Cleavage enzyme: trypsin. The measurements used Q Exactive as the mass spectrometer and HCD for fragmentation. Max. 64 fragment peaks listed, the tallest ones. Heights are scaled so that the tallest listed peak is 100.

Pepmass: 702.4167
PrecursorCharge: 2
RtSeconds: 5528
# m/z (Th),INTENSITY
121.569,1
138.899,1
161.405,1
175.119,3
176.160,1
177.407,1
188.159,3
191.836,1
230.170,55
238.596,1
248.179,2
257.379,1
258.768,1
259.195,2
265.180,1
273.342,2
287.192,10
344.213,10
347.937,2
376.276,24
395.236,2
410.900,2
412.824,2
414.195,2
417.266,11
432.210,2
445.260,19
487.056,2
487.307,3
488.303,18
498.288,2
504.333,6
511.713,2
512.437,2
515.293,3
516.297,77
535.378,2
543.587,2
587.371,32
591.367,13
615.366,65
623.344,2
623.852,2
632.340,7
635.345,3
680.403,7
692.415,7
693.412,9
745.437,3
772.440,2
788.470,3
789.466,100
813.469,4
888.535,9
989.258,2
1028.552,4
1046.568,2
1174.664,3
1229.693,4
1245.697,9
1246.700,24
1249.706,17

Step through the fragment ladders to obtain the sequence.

Precursor neutral mass is 1402.819 Da (m/z 702.4167, charge state 2+).

y ions read from the C-terminal end; the starting point is water plus a proton (19.018):
y1 376.276: +357.258 = K(+229.16)
y2 504.333: +128.057 = Q
y3 591.367: +87.034 = S
y4 692.415: +101.048 = T
y5 789.466: +97.051 = P
y6 888.535: +99.069 = V
From the last y ion to the intact peptide (MH+): 515.29 = an unread stretch

For the b series, read from the N-terminus and start from a proton (1.007):
b1 287.192: +286.185 = G with the terminal +229.16
b2 344.213: +57.021 = G
b3 445.260: +101.047 = T
b4 516.297: +71.037 = A
b5 615.366: +99.069 = V
b7 813.469: +198.103 = maybe P + T; order not shown
b9 1028.552: +215.083 = maybe N + T, or Q + S; order not shown
Beyond the last b ion, up to the whole peptide (MH+, less water): 357.26 = K(+229.16)

Match = (tmt)-GGTAVPTSQK(tmt), mass (calc.) = 1402.819 Da.

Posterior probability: 0.99
Assignments:
  376.276 y1 +K(tmt)
  504.333 y2 +Q
  591.367 y3 +S
  692.415 y4 +T
  789.466 y5 +P
  395.236 y5++
  888.535 y6 +V
  287.192 b1 +(tmt)-G
  344.213 b2 +G
  445.260 b3 +T
  516.297 b4 +A
  615.366 b5 +V
  813.469 b7 +PT
  1028.552 b9 +SQ
  487.307 y2-NH3
  772.440 y5-NH3
  498.288 b4-H2O
  259.195 a1
  417.266 a3
  488.303 a4
  587.371 a5
  693.412 prec-H2O++
  414.195 internal PTSQ
  230.170 cleaved tag